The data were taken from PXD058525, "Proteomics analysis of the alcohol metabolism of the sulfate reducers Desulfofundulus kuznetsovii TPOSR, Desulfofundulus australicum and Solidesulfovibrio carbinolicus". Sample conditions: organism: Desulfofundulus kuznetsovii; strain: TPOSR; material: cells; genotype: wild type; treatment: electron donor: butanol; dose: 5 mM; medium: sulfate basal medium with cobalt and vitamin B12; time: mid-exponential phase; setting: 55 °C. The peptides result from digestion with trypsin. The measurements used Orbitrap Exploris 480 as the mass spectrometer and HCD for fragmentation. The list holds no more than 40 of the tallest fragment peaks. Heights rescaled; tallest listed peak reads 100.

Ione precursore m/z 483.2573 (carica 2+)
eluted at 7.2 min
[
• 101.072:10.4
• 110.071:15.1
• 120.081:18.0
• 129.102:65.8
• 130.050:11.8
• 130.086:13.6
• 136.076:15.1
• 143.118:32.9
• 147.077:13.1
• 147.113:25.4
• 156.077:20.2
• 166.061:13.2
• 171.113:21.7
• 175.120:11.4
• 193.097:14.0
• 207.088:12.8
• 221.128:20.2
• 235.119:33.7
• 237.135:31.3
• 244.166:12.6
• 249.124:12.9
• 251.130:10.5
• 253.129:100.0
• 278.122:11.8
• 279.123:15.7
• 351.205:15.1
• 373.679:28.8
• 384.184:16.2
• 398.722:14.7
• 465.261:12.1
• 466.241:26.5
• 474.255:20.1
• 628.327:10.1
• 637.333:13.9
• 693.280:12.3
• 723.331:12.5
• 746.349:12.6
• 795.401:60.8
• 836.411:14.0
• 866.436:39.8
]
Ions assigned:
mz,ion
101.072,imm Q
120.081,imm F
129.102,y1-H2O
130.086,y1-NH3
143.118,a2
147.113,y1
171.113,b2
351.205,y3
474.255,prec-H2O^2
637.333,y6
795.401,y8
866.436,y9
Possible peptides: {"VAGTGQTGFK": "99%"}
Elemental formula: C42H68N12O14
Mass error: +2.3 ppm
Explained intensity: 39%
Measured neutral mass: 964.500 Da
Residues the ladder does not order: G3-T4, G5-T7, G8-F9